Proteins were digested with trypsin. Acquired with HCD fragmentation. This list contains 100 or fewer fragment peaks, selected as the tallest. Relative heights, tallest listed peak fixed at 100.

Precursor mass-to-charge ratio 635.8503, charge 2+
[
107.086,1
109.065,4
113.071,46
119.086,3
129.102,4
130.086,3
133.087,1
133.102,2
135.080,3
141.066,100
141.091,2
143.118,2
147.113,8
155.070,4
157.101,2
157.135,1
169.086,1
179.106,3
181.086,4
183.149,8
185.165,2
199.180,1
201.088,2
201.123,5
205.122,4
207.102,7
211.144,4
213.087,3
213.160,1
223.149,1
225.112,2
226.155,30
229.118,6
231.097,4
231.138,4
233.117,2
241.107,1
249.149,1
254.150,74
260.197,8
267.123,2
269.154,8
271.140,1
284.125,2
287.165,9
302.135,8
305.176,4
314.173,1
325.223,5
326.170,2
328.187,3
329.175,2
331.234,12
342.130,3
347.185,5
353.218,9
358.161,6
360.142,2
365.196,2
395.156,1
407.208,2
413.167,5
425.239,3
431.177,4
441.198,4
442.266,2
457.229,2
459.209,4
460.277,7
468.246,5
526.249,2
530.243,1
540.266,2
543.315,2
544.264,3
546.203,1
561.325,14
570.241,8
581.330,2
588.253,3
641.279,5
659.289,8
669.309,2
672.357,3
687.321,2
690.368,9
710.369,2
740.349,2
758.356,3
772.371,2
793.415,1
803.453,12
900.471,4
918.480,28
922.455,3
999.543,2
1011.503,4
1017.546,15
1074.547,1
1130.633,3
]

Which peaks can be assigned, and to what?
147.113 y1, 260.197 y2, 331.234 y3, 460.277 y4, 561.325 y5, 690.368 y6, 803.453 y7, 918.480 y8, 1017.546 y9, 1130.633 y10, 141.066 b1, 254.150 b2, 353.218 b3, 468.246 b4, 581.330 b5, 710.369 b6, 1011.503 b9, 129.102 y1-H2O, 130.086 y1-NH3, 442.266 y4-H2O, 543.315 y5-H2O, 672.357 y6-H2O, 900.471 y8-H2O, 999.543 y9-H2O, 793.415 b7-H2O, 922.455 b8-H2O, 113.071 a1, 226.155 a2, 325.223 a3, 185.165 internal-LV-CO, 201.088 internal-EA, 201.123 internal-DI-CO, 213.087 internal-ET-H2O, 213.160 internal-LV, 229.118 internal-DI, 231.097 internal-ET, 284.125 internal-TEA-H2O, 302.135 internal-TEA, 314.173 internal-EAL, 328.187 internal-LVD, 342.130 internal-ETE-H2O, 358.161 internal-DIE, 360.142 internal-ETE, 431.177 internal-ETEA, 457.229 internal-VDIE, 459.209 internal-DIET

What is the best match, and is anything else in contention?
1. (carb)-PLVDIETEALK (prob. 99%)

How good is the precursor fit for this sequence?
The calculated value is m/z 635.8481, and the resulting error is +3.5 ppm.

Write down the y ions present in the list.
y1, y2, y3, y4, y5, y6, y7, y8, y9 and y10.

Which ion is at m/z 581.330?
At m/z 581.330: b5, corresponding to the first 5 residues (PLVDI), charge 1+.

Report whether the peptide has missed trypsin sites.
The peptide contains none.